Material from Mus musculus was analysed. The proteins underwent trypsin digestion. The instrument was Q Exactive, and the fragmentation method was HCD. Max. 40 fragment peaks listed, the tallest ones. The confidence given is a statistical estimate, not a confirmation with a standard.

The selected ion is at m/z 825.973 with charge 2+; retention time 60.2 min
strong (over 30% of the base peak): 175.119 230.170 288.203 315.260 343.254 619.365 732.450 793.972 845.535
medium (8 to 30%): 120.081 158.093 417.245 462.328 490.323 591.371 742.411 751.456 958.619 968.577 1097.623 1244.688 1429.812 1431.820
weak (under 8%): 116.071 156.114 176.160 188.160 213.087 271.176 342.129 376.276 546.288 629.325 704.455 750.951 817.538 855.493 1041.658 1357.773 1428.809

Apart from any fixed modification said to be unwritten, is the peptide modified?
Yes, the peptide has a TMT 6/10/11-plex tag on the N-terminus and oxidation on M7.

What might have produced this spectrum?
[TMT6plex]-LFELILM[Oxidation]EEIR [0.99]

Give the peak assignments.
175.119 = y1 +R | 288.203 = y2 +I | 417.245 = y3 +E | 546.288 = y4 +E | 343.254 = b1 +[TMT6plex]-L | 490.323 = b2 +F | 619.365 = b3 +E | 732.450 = b4 +L | 845.535 = b5 +I | 958.619 = b6 +L | 158.093 = y1-NH3 | 271.176 = y2-NH3 | 629.325 = y5-CH4SO | 742.411 = y6-CH4SO | 855.493 = y7-CH4SO | 968.577 = y8-CH4SO | 1097.623 = y9-CH4SO | 1244.688 = y10-CH4SO | 1041.658 = b7-CH4SO | 315.260 = a1 | 462.328 = a2 | 591.371 = a3 | 704.455 = a4 | 817.538 = a5 | 793.972 = precursor-CH4SO^2 | 120.081 = imm. F | 230.170 = intact tag

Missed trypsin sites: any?
No missed cleavages.

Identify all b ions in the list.
b1, b2, b3, b4, b5 and b6.